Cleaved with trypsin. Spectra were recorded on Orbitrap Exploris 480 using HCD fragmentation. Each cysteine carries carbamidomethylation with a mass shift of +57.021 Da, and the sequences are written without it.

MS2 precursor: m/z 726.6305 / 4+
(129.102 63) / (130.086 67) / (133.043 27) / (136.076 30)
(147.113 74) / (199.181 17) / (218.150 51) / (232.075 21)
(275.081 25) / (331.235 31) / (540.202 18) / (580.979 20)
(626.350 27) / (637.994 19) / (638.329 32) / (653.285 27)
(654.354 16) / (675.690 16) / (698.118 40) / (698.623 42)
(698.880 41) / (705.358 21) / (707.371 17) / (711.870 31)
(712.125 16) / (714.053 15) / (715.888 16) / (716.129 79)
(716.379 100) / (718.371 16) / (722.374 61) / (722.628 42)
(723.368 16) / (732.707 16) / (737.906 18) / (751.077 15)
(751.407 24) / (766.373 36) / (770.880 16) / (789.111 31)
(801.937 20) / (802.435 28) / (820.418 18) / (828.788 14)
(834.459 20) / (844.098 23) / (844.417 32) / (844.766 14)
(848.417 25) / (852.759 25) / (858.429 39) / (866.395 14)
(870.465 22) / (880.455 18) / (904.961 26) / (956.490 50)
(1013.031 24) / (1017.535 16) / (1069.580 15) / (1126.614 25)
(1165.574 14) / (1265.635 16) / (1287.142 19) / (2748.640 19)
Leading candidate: [Carbamyl]-ACQHLILIGDHQQLRPSANVYDLAK 0.80
Measured neutral mass: 2902.493 Da
Ions assigned:
(129.102 63) y1-H2O / (130.086 67) y1-NH3 / (133.043 27) immonium C(cam) / (136.076 30) immonium Y
(147.113 74) y1 / (199.181 17) ? / (218.150 51) y2 / (232.075 21) ?
(275.081 25) b2 / (331.235 31) y3 / (540.202 18) b4 / (580.979 20) ?
(626.350 27) ? / (637.994 19) y17^3 / (638.329 32) y17^3+i / (653.285 27) b5
(654.354 16) ? / (675.690 16) y18^3 / (698.118 40) y24^4 / (698.623 42) ?
(698.880 41) ? / (705.358 21) ? / (707.371 17) ? / (711.870 31) ?
(712.125 16) ? / (714.053 15) ? / (715.888 16) ? / (716.129 79) ?
(716.379 100) ? / (718.371 16) ? / (722.374 61) precursor-NH3^4 / (722.628 42) precursor-NH3^4+i
(723.368 16) ? / (732.707 16) b19^3 / (737.906 18) y13^2 / (751.077 15) y20^3
(751.407 24) y20^3+i / (766.373 36) b6 / (770.880 16) b13-NH3^2 / (789.111 31) ?
(801.937 20) y14^2 / (802.435 28) y14^2+i / (820.418 18) ? / (828.788 14) ?
(834.459 20) y22^3 / (844.098 23) ? / (844.417 32) ? / (844.766 14) ?
(848.417 25) ? / (852.759 25) ? / (858.429 39) b22^3 / (866.395 14) ?
(870.465 22) y15^2 / (880.455 18) ? / (904.961 26) b15-H2O^2 / (956.490 50) y17^2
(1013.031 24) y18^2 / (1017.535 16) ? / (1069.580 15) y19^2 / (1126.614 25) ?
(1165.574 14) ? / (1265.635 16) ? / (1287.142 19) b22^2 / (2748.640 19) ?